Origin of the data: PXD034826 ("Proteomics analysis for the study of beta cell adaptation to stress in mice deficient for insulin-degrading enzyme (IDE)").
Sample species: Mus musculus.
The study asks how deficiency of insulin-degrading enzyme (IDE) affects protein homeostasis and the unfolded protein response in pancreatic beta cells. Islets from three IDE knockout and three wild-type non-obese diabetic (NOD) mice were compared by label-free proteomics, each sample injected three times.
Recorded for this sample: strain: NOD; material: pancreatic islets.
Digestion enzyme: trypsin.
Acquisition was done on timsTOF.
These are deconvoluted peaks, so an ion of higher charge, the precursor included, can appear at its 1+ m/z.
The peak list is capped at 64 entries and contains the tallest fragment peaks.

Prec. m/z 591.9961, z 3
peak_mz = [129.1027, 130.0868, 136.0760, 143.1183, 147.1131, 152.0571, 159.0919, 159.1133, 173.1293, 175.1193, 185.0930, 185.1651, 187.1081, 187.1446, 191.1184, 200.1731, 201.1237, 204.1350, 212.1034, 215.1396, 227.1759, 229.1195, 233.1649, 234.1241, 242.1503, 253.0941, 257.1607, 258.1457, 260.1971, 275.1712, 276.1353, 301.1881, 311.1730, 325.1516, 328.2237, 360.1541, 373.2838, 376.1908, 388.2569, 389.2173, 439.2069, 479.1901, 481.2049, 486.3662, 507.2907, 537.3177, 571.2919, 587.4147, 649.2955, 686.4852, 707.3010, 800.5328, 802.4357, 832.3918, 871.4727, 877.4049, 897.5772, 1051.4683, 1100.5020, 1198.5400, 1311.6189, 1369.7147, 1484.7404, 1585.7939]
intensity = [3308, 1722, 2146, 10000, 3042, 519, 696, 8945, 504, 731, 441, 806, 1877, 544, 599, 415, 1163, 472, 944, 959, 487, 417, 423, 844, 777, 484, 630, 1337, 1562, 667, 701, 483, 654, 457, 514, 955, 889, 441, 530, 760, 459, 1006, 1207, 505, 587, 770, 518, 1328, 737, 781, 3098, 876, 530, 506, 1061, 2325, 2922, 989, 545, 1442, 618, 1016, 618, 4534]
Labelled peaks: 147.1131: y1, 260.1971: y2, 373.2838: y3, 187.1446: y3(2+), 486.3662: y4, 587.4147: y5, 686.4852: y6, 800.5328: y7, 897.5772: y8, 802.4357: y14(2+), 649.2955: b5, 325.1516: b5(2+), 877.4049: b7, 439.2069: b7(2+), 129.1027: y1-H2O, 130.0868: y1-NH3, 143.1183: a1, 311.1730: int(PNV), 328.2237: int(TII), 479.1901: int(PEHD), 481.2049: int(HDLD), 707.3010: int(PEHDLD)
Top candidate: [Carbamidomethyl]-IPEHDLDPNVTIILK (fair) / IPEH[Carbamidomethyl]DLDPNVTIILK (speculative)
Same sequence; the site is what is uncertain.
From protein: Ribosome-binding protein 1 (Rrbp1, Q99PL5)
Protein's organism: Mus musculus
Measured neutral mass: 1772.966 Da